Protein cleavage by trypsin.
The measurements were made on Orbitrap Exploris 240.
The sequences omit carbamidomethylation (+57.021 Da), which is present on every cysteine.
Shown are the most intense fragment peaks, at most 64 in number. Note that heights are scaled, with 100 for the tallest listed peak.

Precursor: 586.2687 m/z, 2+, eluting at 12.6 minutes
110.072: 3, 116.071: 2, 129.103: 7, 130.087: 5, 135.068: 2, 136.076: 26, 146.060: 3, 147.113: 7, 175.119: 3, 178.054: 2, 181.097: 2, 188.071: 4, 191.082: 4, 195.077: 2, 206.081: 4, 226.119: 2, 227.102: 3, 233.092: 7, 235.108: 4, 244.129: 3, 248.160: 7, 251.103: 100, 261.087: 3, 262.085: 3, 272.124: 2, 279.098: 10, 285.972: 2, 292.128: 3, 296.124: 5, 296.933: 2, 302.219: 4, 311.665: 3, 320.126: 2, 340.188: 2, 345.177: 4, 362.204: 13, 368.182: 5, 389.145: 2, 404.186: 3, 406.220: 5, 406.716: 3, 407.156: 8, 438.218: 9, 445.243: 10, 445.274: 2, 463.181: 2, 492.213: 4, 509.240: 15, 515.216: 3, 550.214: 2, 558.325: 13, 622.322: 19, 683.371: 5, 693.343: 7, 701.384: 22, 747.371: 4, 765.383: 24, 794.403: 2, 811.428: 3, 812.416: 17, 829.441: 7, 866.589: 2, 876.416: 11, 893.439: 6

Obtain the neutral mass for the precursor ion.
(m/z − 1.00728) × 2 = 1170.523 Da.

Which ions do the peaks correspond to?
y1 +K at 147.113 | y2 +T at 248.160 | y3 +N at 362.204 | y4 +M[Oxidation] at 509.240 | y5 +L at 622.322 | y5^2 at 311.665 | y6 +E[Methyl] at 765.383 | y7 +Q at 893.439 | b2 +DY at 279.098 | b3 +Q at 407.156 | b4 +E[Methyl] at 550.214 | y1-H2O at 129.103 | y1-NH3 at 130.087 | y3-NH3 at 345.177 | y4-CH4SO at 445.243 | y4-NH3 at 492.213 | y5-CH4SO at 558.325 | y6-CH4SO at 701.384 | y6-H2O at 747.371 | y7-CH4SO at 829.441 | y7-NH3 at 876.416 | y7-H2O^2 at 438.218 | b2-H2O at 261.087 | b3-H2O at 389.145 | a2 at 251.103 | QE[Methyl]-CO internal at 244.129 | M[Oxidation]N internal at 262.085 | QE[Methyl] internal at 272.124 | YQ internal at 292.128 | E[Methyl]LM[Oxidation] internal at 404.186 | imm. Y at 136.076

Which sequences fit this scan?
* DYQE[Methyl]LM[Oxidation]NTK 0.90